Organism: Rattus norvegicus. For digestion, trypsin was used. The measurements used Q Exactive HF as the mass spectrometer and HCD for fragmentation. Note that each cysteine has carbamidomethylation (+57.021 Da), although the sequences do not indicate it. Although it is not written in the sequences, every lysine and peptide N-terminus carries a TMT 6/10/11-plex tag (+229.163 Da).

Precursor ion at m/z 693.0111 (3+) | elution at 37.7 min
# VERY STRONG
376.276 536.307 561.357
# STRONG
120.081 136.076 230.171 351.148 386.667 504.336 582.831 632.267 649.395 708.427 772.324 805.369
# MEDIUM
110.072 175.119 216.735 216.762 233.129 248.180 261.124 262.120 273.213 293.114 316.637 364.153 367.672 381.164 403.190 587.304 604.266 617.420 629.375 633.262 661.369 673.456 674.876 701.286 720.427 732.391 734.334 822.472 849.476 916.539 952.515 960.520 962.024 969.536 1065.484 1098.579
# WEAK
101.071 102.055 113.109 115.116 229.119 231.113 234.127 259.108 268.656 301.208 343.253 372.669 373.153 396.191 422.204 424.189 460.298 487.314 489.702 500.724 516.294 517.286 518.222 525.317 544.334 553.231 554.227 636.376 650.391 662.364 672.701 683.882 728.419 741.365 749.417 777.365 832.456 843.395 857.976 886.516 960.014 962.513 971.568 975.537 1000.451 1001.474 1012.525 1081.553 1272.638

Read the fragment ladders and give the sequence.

The precursor has m/z 693.0111 and charge 3+, which gives a neutral mass of 2076.011 Da.

y ladder as read from the C-terminus, with water plus a proton (19.018) as the base:
y1 376.276: +357.258 = K(+229.16)
y2 536.307: +160.031 = C(+57.02)
y3 649.395: +113.088 = L/I
y4 720.427: +71.032 = A
y5 849.476: +129.049 = E
y6 1012.525: +163.049 = Y
y8 1272.638: +260.113 = perhaps L/I + M(+15.99), or P + Y (order unknown)
Subtracting the last y ion from MH+: 804.38 = a gap, not read here

b series (read from the N-terminus; start 1.007, a proton):
b ion 587.304: +586.297 = a gap, not read here
b ion 734.334: +147.030 = M(+15.99)
b ion 805.369: +71.035 = A
b ion 1065.484: +260.115 = perhaps L/I + M(+15.99), or P + Y (order unknown)

Result: {586.297}M(+15.99)A{260.115}YEALCK, incomplete where a mass is shown. L = Leu or Ile.

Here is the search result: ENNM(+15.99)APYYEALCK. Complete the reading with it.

586.297: (+229.16)-ENN, 586.291 by calculation
260.115: PY, 260.116 by calculation
Whole peptide: calculated 2076.006 Da, measured 2076.011.

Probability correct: 0.99
Fragment matches: y1 = 376.276, y2 = 536.307, y2^2 = 268.656, y3 = 649.395, y4 = 720.427, y5 = 849.476, y6 = 1012.525, y8 = 1272.638, b3 = 587.304, b4 = 734.334, b5 = 805.369, b7 = 1065.484, y5-17 = 832.456, int. YEA = 364.153, int. PYY = 424.189, int. PYYE = 553.231, immonium E = 102.055, immonium Y = 136.076, intact tag = 230.171